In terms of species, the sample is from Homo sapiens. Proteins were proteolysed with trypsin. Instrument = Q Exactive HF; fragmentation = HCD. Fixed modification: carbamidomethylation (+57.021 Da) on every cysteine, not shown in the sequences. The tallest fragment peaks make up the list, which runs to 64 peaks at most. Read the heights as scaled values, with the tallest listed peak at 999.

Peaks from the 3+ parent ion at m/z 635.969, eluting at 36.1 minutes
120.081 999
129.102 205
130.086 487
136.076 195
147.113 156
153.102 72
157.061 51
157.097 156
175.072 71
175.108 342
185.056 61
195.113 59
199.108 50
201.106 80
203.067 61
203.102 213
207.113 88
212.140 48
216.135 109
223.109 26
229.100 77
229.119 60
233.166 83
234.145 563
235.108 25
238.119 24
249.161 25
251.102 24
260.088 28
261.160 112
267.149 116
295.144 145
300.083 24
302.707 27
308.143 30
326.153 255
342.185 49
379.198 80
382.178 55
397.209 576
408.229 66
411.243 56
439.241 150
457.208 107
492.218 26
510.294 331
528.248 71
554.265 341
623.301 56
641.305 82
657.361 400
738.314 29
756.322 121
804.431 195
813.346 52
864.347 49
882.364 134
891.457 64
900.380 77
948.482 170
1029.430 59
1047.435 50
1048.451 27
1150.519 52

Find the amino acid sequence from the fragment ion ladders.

Precursor m/z 635.969 at 3+ works out to 1904.885 Da neutral mass.

y ladder (C-terminus first), start = water + proton (19.018):
y1 147.113: +128.095 = K
y2 234.145: +87.032 = S
y4 510.294: +276.149 = a gap (could be L/I + Y, in either order)
y5 657.361: +147.067 = F
y6 804.431: +147.070 = F
y7 891.457: +87.026 = S
y8 948.482: +57.025 = G
The whole peptide (MH+) lies 957.41 above the last y ion, matching a gap (residues unknown)

From a start of one proton (1.007), the b ions read from the N-terminal end:
b2 203.102: +202.095 = a gap (could be A + M, or T + T, in either order)
b4 397.209: +194.107 = tentatively P + P
b5 528.248: +131.039 = M

Across the two ladders, b 528.248 to the complement of y 948.482: 430.17 = a gap (residues unknown)

Result: [gap 202.095][gap 194.107]M[gap 430.17]GSFF[gap 276.149]SK, incomplete where a mass is shown.

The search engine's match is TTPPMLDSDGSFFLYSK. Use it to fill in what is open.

TT weighs 202.095, for the gap of 202.095.
PP weighs 194.106, for the gap of 194.107.
LDSD weighs 430.170, for the gap of 430.17.
LY weighs 276.147, for the gap of 276.149.
The whole peptide comes to 1904.887 Da, against 1904.885 measured.

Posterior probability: 99%
Interpreted peaks:
147.113  y1
234.145  y2
199.108  y3(2+)
510.294  y4
657.361  y5
804.431  y6
891.457  y7
948.482  y8
203.102  b2
397.209  b4
528.248  b5
129.102  y1-H2O
130.086  y1-NH3
216.135  y2-H2O
379.198  b4-H2O
175.108  a2
175.072  internal DS-CO
185.056  internal DS-H2O
195.113  internal PP
201.106  internal PM-CO
203.067  internal DS
207.113  internal SF-CO
223.109  internal YS-CO
229.100  internal PM
229.119  internal LD
233.166  internal FL-CO
235.108  internal SF
251.102  internal YS
260.088  internal SDG
261.160  internal FL
267.149  internal FF-CO
295.144  internal FF
326.153  internal PPM
342.185  internal PML
382.178  internal SFF
408.229  internal FFL
439.241  internal PPML
554.265  internal PPMLD
120.081  imm(F)
136.076  imm(Y)